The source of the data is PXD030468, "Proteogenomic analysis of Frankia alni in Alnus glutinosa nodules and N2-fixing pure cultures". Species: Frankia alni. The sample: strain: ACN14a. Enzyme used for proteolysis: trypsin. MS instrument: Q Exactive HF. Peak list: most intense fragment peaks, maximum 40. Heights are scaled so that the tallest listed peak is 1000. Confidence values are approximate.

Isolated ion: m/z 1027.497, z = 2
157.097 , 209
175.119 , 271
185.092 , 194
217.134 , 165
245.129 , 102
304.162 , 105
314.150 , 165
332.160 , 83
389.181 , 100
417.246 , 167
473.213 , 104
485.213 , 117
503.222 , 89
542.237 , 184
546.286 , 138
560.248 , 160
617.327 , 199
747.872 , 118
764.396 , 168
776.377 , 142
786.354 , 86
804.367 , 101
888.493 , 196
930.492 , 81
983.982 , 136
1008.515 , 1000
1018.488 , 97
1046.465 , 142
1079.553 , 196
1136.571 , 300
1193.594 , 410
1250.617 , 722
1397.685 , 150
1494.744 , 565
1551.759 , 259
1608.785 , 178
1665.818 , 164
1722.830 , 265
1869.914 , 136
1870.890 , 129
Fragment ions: 175.119: y1, 304.162: y2, 417.246: y3, 546.286: y4, 617.327: y5, 764.396: y6, 1008.515: y8, 1079.553: y9, 1136.571: y10, 1193.594: y11, 1250.617: y12, 1397.685: y13, 1494.744: y14, 747.872: y14 2+, 1551.759: y15, 776.377: y15 2+, 1608.785: y16, 1665.818: y17, 1722.830: y18, 1869.914: y19, 983.982: y20 2+, 185.092: b2, 332.160: b3, 389.181: b4, 503.222: b6, 560.248: b7, 804.367: b9, 1046.465: b13, 314.150: b3-H2O, 485.213: b6-H2O, 542.237: b7-H2O, 786.354: b9-H2O, 157.097: a2, 1018.488: prec-H2O 2+, 217.134: PF-CO internal, 245.129: PF internal, 473.213: PFGGGG internal
Best hit: SPFGGGGPFGGGAPFFAELER - 99%
Share of listed intensity explained: 95%; Cleavages seen: 19 of 20; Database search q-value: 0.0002; Protein: Hydrolase (FRAAL6032, Q0RD18); Neutral mass: 2052.979 Da